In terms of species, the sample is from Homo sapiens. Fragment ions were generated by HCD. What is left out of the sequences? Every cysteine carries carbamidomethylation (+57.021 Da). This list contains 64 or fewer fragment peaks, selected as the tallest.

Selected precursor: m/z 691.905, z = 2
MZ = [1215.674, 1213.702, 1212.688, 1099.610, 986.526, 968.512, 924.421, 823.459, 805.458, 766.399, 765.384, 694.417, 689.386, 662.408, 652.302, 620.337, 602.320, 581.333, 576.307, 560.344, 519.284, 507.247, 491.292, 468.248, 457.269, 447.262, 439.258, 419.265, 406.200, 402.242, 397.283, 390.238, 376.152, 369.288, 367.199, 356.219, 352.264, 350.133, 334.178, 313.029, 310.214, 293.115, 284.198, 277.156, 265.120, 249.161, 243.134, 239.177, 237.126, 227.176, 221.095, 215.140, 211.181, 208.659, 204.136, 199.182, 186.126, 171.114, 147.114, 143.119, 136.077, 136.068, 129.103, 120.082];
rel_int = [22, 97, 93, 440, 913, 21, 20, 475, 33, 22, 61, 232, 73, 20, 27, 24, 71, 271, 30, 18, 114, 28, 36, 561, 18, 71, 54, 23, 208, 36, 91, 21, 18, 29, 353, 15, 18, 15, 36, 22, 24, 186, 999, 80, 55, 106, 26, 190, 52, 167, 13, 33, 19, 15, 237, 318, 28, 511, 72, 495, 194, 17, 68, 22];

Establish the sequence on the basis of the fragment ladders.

Precursor at m/z 691.905 and 2+, hence neutral mass 1381.795 Da.

y ladder (C-terminus first), start = water + proton (19.018):
y1 147.114: +128.096 = K
y2 204.136: +57.022 = G
y3 367.199: +163.063 = Y
y4 468.248: +101.049 = T
y5 581.333: +113.085 = L/I
y6 694.417: +113.084 = L/I
y7 823.459: +129.042 = E
y8 986.526: +163.067 = Y
y9 1099.610: +113.084 = L/I
y10 1212.688: +113.078 = L/I
Between the last y ion and the whole peptide (MH+): 170.11 = tentatively A + V, or G + L/I, order unknown

b series (read from the N-terminus; start 1.007, a proton):
b2 171.114: +170.107 = tentatively A + V, or G + L/I, order unknown
b3 284.198: +113.084 = L/I
b4 397.283: +113.085 = L/I
b5 560.344: +163.061 = Y
b6 689.386: +129.042 = E

The steps fix <gap 170.107>LLYELLTYGK, where a mass stands for residues that they leave open. Leu and Ile weigh the same, so both are written L.

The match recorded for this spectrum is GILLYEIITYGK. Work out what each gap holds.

170.107 Da is GI, whose residues add up to 170.106.
The whole peptide comes to 1381.786 Da, against 1381.795 measured.

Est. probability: 99%
Ions assigned:
* 129.103 = y1-H2O+
* 136.077 = imm. Y
* 143.119 = a2+
* 147.114 = y1+
* 171.114 = b2+
* 186.126 = y2-H2O+
* 199.182 = internal IL-CO
* 204.136 = y2+
* 215.140 = internal IT
* 221.095 = internal YG
* 227.176 = internal IL
* 237.126 = internal TY-CO
* 243.134 = internal EI
* 249.161 = internal LY-CO
* 265.120 = internal TY
* 277.156 = internal LY
* 284.198 = b3+
* 293.115 = internal YE
* 356.219 = internal EII
* 367.199 = y3+
* 369.288 = a4+
* 390.238 = internal LLY
* 397.283 = b4+
* 406.200 = internal LYE
* 457.269 = internal EIIT
* 468.248 = y4+
* 491.292 = internal IITY
* 519.284 = internal LLYE
* 560.344 = b5+
* 581.333 = y5+
* 689.386 = b6+
* 694.417 = y6+
* 823.459 = y7+
* 968.512 = y8-H2O+
* 986.526 = y8+
* 1099.610 = y9+
* 1212.688 = y10+
* 1213.702 = y10+ isotope